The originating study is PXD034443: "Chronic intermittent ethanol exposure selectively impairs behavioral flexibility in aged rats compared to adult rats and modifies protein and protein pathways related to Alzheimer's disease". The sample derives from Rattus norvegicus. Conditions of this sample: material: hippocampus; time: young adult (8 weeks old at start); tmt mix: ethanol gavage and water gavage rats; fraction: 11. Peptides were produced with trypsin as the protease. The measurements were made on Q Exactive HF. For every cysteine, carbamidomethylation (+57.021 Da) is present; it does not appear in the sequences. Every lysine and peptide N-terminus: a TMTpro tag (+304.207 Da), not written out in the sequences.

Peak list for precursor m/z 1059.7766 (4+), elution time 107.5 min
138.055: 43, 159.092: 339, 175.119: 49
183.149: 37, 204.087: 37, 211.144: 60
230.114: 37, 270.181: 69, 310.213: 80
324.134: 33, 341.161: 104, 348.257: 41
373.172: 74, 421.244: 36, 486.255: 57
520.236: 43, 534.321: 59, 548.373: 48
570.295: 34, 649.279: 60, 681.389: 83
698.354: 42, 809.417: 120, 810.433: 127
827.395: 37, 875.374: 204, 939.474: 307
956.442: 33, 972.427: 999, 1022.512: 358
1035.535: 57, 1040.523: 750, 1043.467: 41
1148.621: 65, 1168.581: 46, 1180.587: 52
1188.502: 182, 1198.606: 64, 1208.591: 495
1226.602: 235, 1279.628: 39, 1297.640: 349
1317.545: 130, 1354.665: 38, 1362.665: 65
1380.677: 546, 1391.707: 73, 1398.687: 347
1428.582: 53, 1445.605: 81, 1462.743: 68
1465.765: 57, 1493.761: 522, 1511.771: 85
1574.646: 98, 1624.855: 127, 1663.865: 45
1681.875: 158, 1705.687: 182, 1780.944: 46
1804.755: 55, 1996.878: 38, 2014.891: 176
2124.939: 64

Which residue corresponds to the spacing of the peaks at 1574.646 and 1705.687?
A residue mass of 131.040, that of methionine (M), matches the observed gap of 131.041.

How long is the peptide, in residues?
It has 34 residues.

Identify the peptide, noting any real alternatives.
TQFEETWATLLGVLVTQPLVMEQEESPPEEDTER
Match confidence: 99%

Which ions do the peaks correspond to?
ion	m/z
imm. W	159.09
y1	175.12
internal-PL-CO	183.15
internal-PL	211.14
internal-TQ	230.11
internal-LGV	270.18
internal-PLV	310.21
y4	520.24
b2	534.32
internal-PLVME	570.30
y5	649.28
b3	681.39
internal-PLVMEQ	698.35
b4	810.43
y7	875.37
b5	939.47
y8	972.43
b6-H2O	1022.51
b6	1040.52
y10	1188.50
a7	1198.61
b7-H2O	1208.59
b7	1226.60
b8-H2O	1279.63
b8	1297.64
y11	1317.55
y24-NH3++	1354.67
b9-H2O	1380.68
b9	1398.69
y12-NH3	1428.58
y12	1445.61
b10-H2O	1493.76
b10	1511.77
y13	1574.65
b11	1624.86
b12-H2O	1663.87
b12	1681.88
y14	1705.69
b13	1780.94
y15	1804.76
y17-H2O	1996.88
y17	2014.89
y18-H2O	2124.94

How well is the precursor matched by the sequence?
Since the calculated m/z is 1059.7771, the error works out to -0.5 ppm.

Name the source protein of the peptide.
Huntingtin (Htt, P51111), residues 2430 to 2463.